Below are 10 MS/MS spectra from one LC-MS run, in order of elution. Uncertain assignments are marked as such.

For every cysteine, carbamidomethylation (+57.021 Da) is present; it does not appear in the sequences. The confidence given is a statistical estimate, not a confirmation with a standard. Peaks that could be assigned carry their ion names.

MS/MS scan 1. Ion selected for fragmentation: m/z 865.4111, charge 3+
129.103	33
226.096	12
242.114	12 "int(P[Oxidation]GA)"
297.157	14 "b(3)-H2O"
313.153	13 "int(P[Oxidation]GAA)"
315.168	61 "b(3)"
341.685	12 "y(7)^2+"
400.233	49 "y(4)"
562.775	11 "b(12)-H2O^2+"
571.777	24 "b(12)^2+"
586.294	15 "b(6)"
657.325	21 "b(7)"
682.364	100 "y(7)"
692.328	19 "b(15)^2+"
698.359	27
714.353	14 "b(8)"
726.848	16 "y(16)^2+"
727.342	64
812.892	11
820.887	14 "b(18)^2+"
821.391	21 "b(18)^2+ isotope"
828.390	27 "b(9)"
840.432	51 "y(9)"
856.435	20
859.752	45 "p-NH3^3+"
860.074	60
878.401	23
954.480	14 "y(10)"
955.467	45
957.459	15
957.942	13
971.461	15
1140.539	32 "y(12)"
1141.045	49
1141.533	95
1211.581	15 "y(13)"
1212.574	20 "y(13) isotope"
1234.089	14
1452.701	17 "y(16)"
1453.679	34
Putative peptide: KGEP[Oxidation]GTAGNKGEP[Oxidation]GAAGENGTPGQPGAR
Chance of being right: 35%
Next best: none of these, probability 65%

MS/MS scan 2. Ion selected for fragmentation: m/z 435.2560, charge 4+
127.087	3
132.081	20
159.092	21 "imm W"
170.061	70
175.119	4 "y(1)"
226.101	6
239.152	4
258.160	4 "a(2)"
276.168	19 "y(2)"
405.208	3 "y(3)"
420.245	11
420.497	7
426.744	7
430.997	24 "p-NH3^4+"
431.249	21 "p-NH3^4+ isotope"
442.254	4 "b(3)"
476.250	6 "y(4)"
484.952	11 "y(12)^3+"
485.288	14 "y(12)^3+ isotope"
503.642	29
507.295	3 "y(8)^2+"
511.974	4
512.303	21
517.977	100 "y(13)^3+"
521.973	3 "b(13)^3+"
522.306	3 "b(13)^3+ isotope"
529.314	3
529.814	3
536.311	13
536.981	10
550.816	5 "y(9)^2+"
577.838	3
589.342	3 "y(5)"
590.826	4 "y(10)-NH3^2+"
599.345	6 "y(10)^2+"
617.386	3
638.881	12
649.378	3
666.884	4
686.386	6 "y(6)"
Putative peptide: WVRVPSK[Carbamyl]RPIAETR
Chance of being right: 85%
Next best: none of these, probability 15%
Protein's organism: Pogona vitticeps

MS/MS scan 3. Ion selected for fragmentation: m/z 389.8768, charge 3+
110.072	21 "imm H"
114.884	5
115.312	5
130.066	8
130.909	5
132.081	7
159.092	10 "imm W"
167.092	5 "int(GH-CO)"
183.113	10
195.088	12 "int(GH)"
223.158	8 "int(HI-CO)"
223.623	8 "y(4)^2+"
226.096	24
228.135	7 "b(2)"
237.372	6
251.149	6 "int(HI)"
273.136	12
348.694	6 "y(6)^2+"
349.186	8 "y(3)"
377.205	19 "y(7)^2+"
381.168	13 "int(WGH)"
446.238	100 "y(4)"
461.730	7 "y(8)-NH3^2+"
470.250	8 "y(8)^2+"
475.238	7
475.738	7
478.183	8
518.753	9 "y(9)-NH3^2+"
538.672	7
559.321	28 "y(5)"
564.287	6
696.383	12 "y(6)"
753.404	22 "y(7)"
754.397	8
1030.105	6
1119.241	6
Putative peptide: LNWGHIPSSR via the M+1 peak
Chance of being right: 99%
Protein's organism: Pogona vitticeps

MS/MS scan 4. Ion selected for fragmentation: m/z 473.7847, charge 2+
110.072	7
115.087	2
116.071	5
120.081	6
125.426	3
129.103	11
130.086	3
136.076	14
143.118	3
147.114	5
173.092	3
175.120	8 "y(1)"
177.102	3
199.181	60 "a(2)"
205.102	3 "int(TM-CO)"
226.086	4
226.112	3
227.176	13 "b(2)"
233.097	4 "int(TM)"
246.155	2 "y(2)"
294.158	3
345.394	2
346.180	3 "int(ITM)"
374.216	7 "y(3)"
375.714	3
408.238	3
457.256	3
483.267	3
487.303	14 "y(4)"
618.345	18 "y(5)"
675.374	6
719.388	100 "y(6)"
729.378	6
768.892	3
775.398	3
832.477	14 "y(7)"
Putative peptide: IITMLQAR via the M+1 peak
Chance of being right: 99%
Protein's organism: Pogona vitticeps

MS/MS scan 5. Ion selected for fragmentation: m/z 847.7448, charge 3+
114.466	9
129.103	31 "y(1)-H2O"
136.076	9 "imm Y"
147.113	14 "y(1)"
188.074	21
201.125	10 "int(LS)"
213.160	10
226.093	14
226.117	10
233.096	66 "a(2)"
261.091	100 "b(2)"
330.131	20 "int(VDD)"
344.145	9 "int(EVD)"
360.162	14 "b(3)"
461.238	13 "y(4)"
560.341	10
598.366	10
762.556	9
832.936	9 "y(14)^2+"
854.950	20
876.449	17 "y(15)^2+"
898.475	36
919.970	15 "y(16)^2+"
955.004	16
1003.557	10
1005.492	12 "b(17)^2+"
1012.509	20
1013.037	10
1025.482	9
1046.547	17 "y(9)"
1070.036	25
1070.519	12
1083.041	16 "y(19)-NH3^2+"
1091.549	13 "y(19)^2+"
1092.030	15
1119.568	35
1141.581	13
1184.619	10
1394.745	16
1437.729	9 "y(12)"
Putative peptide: MEVDDLSSNIDYLTKNK[Carbamyl]ANAEK
Chance of being right: 20%
Next best: MEVDDLSSNIDYLTK[Carbamyl]NKANAEK, probability 15%; none of these, probability 65%

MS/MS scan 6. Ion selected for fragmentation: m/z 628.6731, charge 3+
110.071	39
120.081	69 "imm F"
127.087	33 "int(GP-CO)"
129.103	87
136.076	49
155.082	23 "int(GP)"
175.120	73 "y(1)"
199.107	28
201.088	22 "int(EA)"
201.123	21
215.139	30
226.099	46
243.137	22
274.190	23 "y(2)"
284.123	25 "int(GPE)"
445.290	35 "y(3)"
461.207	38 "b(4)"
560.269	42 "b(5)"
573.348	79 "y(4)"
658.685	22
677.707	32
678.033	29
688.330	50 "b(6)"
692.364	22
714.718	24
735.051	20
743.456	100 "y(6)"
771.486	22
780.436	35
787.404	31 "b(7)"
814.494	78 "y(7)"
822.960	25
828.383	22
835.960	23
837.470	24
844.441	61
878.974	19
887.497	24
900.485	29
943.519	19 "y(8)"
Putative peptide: SPFEVQVGPEAGLQK[Carbamyl]VR
Chance of being right: 90%
Protein's organism: Pogona vitticeps

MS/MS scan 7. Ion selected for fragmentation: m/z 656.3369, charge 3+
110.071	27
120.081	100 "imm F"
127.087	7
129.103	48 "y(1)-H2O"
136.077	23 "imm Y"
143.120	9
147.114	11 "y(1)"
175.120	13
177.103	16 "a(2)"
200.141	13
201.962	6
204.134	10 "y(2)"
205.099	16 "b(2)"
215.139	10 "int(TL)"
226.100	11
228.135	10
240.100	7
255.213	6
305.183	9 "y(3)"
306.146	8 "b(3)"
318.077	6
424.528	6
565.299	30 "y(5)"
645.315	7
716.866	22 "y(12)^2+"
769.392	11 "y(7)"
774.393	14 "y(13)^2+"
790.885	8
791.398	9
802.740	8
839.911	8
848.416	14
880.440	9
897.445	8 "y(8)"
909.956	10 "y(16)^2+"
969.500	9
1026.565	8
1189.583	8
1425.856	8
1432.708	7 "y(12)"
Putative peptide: FGTLN[Deamidated]PFYKQGFPYTGK via the M+1 peak
Chance of being right: 85%
Next best: none of these, probability 15%
Protein's organism: Pogona vitticeps

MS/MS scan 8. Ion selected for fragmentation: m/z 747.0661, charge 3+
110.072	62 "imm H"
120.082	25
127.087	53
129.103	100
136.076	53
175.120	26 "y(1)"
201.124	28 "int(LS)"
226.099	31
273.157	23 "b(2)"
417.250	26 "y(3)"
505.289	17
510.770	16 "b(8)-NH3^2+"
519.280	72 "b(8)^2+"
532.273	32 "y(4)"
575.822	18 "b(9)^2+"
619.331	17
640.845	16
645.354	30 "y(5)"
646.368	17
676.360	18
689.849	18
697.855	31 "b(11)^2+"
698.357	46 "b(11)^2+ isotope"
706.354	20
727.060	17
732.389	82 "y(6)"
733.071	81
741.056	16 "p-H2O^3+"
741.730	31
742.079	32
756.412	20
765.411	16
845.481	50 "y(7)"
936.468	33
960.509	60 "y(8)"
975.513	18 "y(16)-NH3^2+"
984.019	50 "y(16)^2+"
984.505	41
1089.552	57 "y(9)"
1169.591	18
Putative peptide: TK[Carbamyl]HRLQTEIEDLSIDLER
Chance of being right: 85%
Next best: none of these, probability 15%

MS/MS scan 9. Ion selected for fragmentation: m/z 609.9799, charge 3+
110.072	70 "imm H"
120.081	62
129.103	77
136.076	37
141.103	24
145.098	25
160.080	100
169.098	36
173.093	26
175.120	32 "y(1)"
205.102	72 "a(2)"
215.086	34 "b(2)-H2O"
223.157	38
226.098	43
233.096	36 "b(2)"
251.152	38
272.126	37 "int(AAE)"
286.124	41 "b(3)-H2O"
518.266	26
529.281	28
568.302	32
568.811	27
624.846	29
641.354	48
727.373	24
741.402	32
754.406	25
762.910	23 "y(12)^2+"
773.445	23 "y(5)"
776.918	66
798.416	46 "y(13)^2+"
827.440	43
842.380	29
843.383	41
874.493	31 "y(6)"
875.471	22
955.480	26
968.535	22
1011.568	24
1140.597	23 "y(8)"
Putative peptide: MTAAEALEHTWLK[Carbamyl]QR
Chance of being right: 80%
Next best: none of these, probability 20%

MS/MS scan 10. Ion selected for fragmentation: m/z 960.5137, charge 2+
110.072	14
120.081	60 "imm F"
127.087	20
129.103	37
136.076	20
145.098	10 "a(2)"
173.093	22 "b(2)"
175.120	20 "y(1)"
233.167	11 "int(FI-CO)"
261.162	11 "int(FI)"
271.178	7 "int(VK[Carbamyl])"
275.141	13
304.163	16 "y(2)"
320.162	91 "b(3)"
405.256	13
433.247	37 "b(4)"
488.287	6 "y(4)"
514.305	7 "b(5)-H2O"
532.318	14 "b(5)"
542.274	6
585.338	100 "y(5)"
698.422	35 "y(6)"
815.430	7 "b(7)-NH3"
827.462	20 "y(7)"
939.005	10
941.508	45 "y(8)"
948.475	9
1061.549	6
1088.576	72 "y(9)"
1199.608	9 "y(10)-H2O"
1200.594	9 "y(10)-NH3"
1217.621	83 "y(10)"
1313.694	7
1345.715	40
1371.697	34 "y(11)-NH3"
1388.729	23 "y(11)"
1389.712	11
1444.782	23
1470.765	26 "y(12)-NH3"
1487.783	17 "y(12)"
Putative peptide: TAFIVK[Carbamyl]EFNELPAIER
Chance of being right: 90%
Protein's organism: Pogona vitticeps

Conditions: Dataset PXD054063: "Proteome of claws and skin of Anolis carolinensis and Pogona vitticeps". Species listed for the study: Anolis carolinensis and Pogona vitticeps. The study tests whether genes linked to claws (hair keratin homologs and epidermal differentiation complex genes EDYM1 and EDCCs) are expressed as proteins in lizard claws. Claws or claw-bearing toes and skin of the green anole and bearded dragon were compared by shotgun proteomics. Sample conditions: material: back skin. Digestion was done with trypsin. Instrument: Orbitrap Exploris 480; fragmentation: HCD.